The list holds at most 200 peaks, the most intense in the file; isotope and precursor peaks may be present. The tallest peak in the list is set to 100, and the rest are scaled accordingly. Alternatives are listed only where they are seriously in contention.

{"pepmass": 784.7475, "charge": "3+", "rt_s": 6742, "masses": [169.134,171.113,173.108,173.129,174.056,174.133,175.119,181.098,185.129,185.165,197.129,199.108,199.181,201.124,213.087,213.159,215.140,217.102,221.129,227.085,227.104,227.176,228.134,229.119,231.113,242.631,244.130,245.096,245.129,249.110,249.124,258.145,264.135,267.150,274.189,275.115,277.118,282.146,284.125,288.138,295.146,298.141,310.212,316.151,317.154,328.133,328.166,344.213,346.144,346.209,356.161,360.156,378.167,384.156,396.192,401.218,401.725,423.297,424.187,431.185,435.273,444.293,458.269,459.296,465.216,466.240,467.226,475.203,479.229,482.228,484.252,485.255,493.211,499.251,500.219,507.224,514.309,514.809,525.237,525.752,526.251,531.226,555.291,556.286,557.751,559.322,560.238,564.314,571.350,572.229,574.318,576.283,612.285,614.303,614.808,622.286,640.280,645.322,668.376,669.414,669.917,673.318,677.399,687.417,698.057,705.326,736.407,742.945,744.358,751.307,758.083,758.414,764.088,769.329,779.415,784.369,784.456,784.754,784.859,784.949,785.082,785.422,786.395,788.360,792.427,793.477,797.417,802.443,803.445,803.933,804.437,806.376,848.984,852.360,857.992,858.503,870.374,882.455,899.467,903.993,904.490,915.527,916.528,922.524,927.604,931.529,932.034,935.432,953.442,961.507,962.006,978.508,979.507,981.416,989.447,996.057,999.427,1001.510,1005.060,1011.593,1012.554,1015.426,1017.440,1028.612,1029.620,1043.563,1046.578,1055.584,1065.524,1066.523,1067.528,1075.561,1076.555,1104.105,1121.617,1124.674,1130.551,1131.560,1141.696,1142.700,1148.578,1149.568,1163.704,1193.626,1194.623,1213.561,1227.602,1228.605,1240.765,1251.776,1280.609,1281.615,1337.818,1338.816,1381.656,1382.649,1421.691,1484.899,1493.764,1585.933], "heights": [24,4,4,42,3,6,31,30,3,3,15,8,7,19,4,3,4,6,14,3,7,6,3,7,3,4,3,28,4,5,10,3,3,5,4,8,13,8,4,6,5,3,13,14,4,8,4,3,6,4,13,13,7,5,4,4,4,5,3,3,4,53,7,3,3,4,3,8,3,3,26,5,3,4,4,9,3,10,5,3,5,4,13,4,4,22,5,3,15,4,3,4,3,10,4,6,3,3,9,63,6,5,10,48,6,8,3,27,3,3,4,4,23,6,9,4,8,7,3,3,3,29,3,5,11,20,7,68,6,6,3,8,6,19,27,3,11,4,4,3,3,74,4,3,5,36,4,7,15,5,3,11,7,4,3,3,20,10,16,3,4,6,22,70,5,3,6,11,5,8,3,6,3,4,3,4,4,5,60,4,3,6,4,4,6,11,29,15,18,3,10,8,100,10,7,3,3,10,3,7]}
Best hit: GDLNVGMVLILPEGFELAPPDR (fairly high, 90%)
Modified residues: none
Precursor mass error: +0.5 ppm
Share of listed intensity explained: 11%
Cleavages seen: 11 of 21
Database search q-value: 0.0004
Observed mass: 2351.221 Da
Peak annotations: 175.119 = y1 | 1227.602 = y11 | 484.252 = y4 | 1228.605 = y11 iso1 | 555.291 = y5 | 614.303 = y11 2+ | 1001.510 = y9 | 779.415 = y7-H2O | 668.376 = y6 | 784.754 = parent 3+ | 797.417 = y7 | 1131.560 = y10 iso1 | 485.255 = y4 iso1 | 499.251 = b5 | 899.467 = b9 | 242.631 = y4 2+ | 1130.551 = y10 | 466.240 = y4-H2O | 614.808 = y11 2+ iso1 | 1012.554 = b10 | 785.082 = parent 3+ iso1 | 467.226 = y4-NH3 | 482.228 = b5-NH3 | 258.145 = a3
Another precursor seems to contribute: SLDLDSIIAEVKAQYEDIAQK, 3+, precursor 783.74. Ions: 201.124 = b2 | 316.151 = b3 | 346.209 = y3 | 459.296 = y4 | 574.318 = y5 | 1065.524 = y9 | 1193.626 = y10

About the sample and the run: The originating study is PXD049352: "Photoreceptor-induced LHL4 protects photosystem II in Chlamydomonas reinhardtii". The biological material was derived from Chlamydomonas reinhardtii. Enzyme used for proteolysis: trypsin. Spectra from Orbitrap Exploris 480.